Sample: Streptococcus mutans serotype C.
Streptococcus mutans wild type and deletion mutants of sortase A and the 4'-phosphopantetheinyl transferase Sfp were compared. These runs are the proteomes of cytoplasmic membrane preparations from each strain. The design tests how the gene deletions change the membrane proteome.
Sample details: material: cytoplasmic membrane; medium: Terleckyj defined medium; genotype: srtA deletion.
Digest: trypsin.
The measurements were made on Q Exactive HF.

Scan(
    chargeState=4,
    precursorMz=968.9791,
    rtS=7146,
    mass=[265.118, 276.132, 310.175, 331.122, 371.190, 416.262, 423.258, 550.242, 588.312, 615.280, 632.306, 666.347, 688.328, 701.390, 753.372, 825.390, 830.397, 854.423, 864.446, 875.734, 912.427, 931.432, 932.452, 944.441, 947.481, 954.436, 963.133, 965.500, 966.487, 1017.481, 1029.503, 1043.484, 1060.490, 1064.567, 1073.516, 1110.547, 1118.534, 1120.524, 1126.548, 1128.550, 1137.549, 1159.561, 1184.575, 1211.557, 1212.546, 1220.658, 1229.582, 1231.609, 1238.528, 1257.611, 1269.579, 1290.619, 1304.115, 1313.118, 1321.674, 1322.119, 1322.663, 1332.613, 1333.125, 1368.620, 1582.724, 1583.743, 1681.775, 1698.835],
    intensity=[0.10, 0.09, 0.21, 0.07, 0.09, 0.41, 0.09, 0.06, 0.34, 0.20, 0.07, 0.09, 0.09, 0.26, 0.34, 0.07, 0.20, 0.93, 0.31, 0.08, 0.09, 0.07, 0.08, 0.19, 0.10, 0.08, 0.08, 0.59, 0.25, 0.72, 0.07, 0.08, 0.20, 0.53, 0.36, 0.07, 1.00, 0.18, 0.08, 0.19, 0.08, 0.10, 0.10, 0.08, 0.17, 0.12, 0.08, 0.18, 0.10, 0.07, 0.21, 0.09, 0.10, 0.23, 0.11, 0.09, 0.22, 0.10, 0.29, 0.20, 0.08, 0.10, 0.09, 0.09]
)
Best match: QFTTLDTHDGIGVVDVKDILTDEEITYTSNELYK
Match probability: 0.90
Elemental formula: C171H266N40O62
Theoretical neutral mass: 3871.8891 Da
Error: -0.5 ppm
Matched intensity: 50%
Cleavages seen: 13 of 33
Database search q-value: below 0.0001
Protein's organism: Streptococcus mutans
Neutral mass: 3871.887 Da
Order taken from the database: Q1-F2, T3-H8, D9-I11, G12-V16, K17-D18, I19-E24, N30-E31, Y33-K34
Peaks accounted for:
265.118	int. TY
276.132	b2
310.175	y2
331.122	int. SNE
371.190	int. GVVD
423.258	y3
550.242	b10-NH3(2+)
666.347	y5
688.328	b6-H2O
753.372	y6
854.423	y7
944.441	b8
966.487	y16(2+)
1017.481	y8
1118.534	y9
1128.550	y19-H2O(2+)
1211.557	b11-H2O
1212.546	b11-NH3
1229.582	b11
1231.609	y10
1269.579	b12-NH3
1313.118	b24-NH3(2+)
1322.663	y23(2+)
1368.620	b13-NH3
1582.724	b15-NH3
1681.775	b16-NH3
1698.835	b16